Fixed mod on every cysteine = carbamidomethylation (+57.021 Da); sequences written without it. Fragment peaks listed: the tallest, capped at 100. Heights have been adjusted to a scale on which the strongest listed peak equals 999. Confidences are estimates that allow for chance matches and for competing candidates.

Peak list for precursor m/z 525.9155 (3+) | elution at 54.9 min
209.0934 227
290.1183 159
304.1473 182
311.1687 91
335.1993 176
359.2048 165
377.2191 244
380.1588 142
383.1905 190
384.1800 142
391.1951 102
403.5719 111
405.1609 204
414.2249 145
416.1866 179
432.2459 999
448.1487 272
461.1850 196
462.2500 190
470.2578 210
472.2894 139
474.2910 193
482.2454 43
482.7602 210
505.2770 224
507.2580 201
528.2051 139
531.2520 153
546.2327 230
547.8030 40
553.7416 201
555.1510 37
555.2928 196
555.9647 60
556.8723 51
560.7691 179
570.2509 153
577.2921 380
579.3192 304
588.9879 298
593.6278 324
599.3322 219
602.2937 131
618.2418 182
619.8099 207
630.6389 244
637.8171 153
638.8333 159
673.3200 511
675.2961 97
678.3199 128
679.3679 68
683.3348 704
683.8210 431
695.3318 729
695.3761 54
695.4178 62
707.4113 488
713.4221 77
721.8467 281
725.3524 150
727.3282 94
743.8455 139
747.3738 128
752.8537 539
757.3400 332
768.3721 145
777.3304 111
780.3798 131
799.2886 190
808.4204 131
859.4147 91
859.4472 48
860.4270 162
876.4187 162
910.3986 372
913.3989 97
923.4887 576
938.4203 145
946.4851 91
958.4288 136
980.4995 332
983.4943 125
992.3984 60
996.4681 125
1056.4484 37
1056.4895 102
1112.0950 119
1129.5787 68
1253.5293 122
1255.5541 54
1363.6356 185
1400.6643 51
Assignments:
- 432.2459: y4
- 462.2500: y8++
- 482.2454: y9-NH3++
- 555.2928: y10-H2O++
- 579.3192: y5
- 637.8171: y11++
- 695.3318: y12++
- 707.4113: y6
- 743.8455: y13-H2O++
- 752.8537: y13++
- 923.4887: y8
- 980.4995: y9
Best hit: ADDFFGTDKFPTSK
ID confidence: 0.99
Lower-ranked matches: n/a
Mods: none
Molecular formula: C72H102N16O24
Theoretical neutral mass: 1574.7253 Da
Precursor mass error: -0.4 ppm
Explained intensity: 26%
Backbone bonds with an ion: 8 of 13
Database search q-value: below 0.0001
Stretches of unproven order: T7-D8, P11-K14

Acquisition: The sample analysed here came from Flavobacterium johnsoniae. The sample: medium: CYE medium. Digestion protease: trypsin. Spectrometer: timsTOF Pro.